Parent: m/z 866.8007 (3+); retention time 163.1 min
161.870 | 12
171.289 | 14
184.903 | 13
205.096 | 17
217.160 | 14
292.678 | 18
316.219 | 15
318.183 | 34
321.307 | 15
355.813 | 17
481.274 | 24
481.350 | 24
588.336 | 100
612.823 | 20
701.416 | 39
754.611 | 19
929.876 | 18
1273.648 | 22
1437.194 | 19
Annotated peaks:
588.336	y(6)
701.416	y(7)
1273.648	y(12)
205.096	b(2)
318.183	b(3)
Peptide: GFLVQFPLYFLSEENLLPSVGTK
Estimated probability: 0.60

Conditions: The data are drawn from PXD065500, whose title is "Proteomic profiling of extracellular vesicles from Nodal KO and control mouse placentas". organism=Mus musculus. Sample conditions: material: placental extracellular vesicles; time: embryonic day 10.5; extract: size exclusion chromatography EVs, gel band. Protease used: trypsin. The experiment used Orbitrap Fusion as its mass spectrometer.